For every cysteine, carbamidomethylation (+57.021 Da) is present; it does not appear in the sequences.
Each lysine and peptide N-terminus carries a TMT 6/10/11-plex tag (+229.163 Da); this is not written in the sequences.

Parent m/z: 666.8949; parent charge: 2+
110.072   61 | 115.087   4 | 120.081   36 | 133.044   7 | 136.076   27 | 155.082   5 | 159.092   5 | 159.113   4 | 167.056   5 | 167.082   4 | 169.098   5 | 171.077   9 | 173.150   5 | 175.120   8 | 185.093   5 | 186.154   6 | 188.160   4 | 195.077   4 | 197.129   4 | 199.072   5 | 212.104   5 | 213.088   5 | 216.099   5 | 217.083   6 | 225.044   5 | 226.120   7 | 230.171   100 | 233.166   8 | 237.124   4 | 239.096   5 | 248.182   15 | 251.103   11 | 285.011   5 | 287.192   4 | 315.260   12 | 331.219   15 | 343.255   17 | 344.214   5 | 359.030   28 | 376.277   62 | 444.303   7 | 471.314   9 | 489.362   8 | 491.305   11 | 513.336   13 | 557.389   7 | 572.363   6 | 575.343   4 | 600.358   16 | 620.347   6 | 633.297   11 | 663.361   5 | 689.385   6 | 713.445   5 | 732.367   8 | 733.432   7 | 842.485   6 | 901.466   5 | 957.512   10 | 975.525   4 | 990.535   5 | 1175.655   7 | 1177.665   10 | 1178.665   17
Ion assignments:
230.171: intact tag
315.260: a1+
343.255: b1+
376.277: y1+
471.314: b2+
491.305: y2+
572.363: a3+
600.358: b3+
620.347: y3+
713.445: b4+
733.432: y4+
842.485: b5+
957.512: b6+
990.535: y6+
Putative peptide: LQELQ[+0.9840]N[+0.9840]K
P(correct): 99%
Mass error: +3.8 ppm; Matched intensity: 37%; Backbone bonds with an ion: 6 of 6; Protein match: Centromere-associated protein E (Cenpe, Q6RT24); Protein positions: 1521-1527; Observed mass: 1331.775 Da

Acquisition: Taxonomy: Mus musculus. Sample details: strain: C57BL/6J; material: pancreatic islets.